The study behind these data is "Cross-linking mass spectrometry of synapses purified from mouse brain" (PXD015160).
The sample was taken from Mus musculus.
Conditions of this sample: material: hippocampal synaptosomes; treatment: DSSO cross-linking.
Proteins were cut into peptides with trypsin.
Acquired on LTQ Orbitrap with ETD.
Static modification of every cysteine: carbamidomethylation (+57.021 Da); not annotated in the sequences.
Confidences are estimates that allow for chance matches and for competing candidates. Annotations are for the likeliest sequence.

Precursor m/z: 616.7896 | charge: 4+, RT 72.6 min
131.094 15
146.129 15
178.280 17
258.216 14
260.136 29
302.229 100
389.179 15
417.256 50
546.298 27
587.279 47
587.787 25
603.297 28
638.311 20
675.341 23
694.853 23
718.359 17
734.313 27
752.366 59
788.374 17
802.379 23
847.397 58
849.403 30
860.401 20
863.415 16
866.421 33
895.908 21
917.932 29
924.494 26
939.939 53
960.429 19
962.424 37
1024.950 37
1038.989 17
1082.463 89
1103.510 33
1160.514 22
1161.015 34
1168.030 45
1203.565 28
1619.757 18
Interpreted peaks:
c2 302.229
z19++ 1082.463
c13++ 752.366
z7 847.397
c16++ 939.939
c3 417.256
z5 587.279
c20++ 1168.030
z18++ 1024.950
z8 962.424
z20++ isotope 1161.015
c19++ 1103.510
c15++ 866.421
c7 849.403
z2 260.136
y5 603.297
z6 734.313
c4 546.298
c10++ 587.787
c12++ 694.853
c5 675.341
z20++ 1160.514
z16++ 895.908
c11++ 638.311
z17++ 960.429
c18++ 1038.989
y7 863.415
z1 131.094
z3 389.179
c1 146.129
Assignment: KRDEESSVPETIDDLM(ox)TPEEK - high, 99%
Calculated mass: 2463.1323 Da; Mass error: -1.2 ppm; Intensity explained: 83%; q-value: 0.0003; Organism: Mus musculus; Neutral mass: 2463.129 Da; Order not shown by the fragments: V8-E10, T17-P18